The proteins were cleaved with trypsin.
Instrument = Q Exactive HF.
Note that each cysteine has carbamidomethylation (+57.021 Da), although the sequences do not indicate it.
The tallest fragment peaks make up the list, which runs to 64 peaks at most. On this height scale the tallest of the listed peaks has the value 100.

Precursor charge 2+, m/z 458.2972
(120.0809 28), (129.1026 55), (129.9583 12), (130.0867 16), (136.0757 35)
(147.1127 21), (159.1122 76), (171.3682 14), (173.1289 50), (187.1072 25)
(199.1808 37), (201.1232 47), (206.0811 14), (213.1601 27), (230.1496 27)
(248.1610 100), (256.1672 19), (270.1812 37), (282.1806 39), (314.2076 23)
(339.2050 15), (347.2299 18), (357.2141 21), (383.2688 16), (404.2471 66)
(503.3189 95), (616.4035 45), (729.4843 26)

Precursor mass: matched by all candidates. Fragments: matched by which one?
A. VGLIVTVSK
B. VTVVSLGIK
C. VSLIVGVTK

Select C (VSLIVGVTK). b and y ions with a match: 3 for A, 3 for B and 8 for C.

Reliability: secure
Peaks accounted for: 129.1026 y1-H2O, 130.0867 y1-NH3, 147.1127 y1, 159.1122 a2, 173.1289 internal-SL-CO, 187.1072 b2, 201.1232 internal-SL, 213.1601 internal-IV, 230.1496 y2-H2O, 248.1610 y2, 256.1672 internal-VGV, 270.1812 internal-IVG, 282.1806 b3-H2O, 314.2076 internal-SLI, 347.2299 y3, 357.2141 internal-VGVT, 404.2471 y4, 503.3189 y5, 616.4035 y6, 729.4843 y7